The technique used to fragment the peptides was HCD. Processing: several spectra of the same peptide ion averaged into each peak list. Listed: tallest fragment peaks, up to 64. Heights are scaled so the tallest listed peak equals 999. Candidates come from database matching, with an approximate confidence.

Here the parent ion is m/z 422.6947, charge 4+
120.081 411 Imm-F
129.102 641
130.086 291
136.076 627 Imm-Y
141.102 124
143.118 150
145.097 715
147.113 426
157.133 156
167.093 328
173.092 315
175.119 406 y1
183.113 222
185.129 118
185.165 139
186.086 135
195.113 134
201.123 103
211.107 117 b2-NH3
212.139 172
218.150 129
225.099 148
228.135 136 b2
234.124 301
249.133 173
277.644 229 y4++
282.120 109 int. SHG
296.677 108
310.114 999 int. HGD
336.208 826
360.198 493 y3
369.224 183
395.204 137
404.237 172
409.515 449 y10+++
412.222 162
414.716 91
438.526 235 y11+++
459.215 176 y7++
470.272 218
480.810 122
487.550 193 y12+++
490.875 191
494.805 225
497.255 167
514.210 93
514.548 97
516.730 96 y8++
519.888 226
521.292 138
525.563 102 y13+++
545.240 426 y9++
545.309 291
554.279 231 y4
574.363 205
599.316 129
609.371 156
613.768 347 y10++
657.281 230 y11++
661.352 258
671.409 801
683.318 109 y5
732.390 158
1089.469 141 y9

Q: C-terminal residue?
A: R, that is, arginine.

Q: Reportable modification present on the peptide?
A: Yes. To report: carbamidomethylation on H11.

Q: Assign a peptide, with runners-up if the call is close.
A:
#1 LNFSHGDYAEH[Carbamidomethyl]GQR (good, 85%)
#2 LNFSHGDYAE[Carbamidomethyl]HGQR (speculative, 15%)
Localization is not certain.

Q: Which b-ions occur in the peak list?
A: b2.

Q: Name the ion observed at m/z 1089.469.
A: You are looking at y9 at m/z 1089.469, which corresponds to the last 9 residues (GDYAEHGQR), charge 1+.

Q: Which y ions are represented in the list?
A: y1, y3, y4, y5, y7, y8, y9, y10, y11, y12 and y13.

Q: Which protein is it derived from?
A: Pyruvate kinase I (pykF, P0AD61), residues 33 to 46.